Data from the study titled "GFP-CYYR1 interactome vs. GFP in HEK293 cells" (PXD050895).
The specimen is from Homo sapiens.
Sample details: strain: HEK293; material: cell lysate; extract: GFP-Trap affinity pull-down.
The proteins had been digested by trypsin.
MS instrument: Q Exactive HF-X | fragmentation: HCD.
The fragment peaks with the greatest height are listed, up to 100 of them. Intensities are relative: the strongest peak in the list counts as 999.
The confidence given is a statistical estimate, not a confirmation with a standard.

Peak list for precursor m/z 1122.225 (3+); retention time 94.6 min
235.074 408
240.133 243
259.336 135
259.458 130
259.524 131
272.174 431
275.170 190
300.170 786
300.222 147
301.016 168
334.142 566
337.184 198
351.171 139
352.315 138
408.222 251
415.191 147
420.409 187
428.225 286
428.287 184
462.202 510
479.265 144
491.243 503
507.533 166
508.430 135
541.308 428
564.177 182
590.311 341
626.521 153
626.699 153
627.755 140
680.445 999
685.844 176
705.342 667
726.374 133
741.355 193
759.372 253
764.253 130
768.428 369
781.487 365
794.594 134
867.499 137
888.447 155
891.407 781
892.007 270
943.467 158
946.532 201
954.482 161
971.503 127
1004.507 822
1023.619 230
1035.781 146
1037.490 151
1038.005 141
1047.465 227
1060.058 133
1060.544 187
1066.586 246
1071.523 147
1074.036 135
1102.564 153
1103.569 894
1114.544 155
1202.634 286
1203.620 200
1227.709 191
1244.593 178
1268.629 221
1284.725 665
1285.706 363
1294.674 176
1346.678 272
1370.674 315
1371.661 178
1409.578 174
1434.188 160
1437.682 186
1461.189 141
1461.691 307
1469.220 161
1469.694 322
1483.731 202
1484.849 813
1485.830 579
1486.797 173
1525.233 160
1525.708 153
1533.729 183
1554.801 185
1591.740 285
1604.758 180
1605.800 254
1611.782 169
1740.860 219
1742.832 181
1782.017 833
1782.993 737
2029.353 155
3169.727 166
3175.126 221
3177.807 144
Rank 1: LWQADCSSRPLLLAGYEDGSVVLWDVSEQK (confidence 90%)
Molecular formula: C150H230N38O48S | Monoisotopic mass: 3363.6445 Da | Intensity explained: 30% | Cleavages seen: 15 of 29 | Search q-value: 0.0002 | Species: Homo sapiens | Order taken from the database: L1-W2, A4-R9, P10-L12, L13-A14, G15-E17, G19-S20, S27-E28, Q29-K30
Explained peaks:
m/z 275.17: y2
m/z 491.24: y4
m/z 590.31: y5
m/z 705.34: y6
m/z 891.41: y7
m/z 1004.51: y8
m/z 1103.57: y9
m/z 1202.63: y10
m/z 1346.68: y12
m/z 1461.69: y13
m/z 1469.22: y27^2
m/z 300.17: b2
m/z 428.23: b3
m/z 1047.47: b9
m/z 1370.67: b12
m/z 685.84: b12^2
m/z 1554.80: b14
m/z 1437.68: b26^2
m/z 1102.56: y20-NH3^2
m/z 943.47: b17-H2O^2
m/z 272.17: a2
Apparently also in the isolation window: M(+15.99)SVQPTVSLGGFEITPPVVLR, 2+, precursor 1122.10. Ions: b2 235.07, b3 334.14, b4 462.20, y6 680.45, b7 759.37, y7 781.49, y9 1023.62, y11 1227.71, y12 1284.73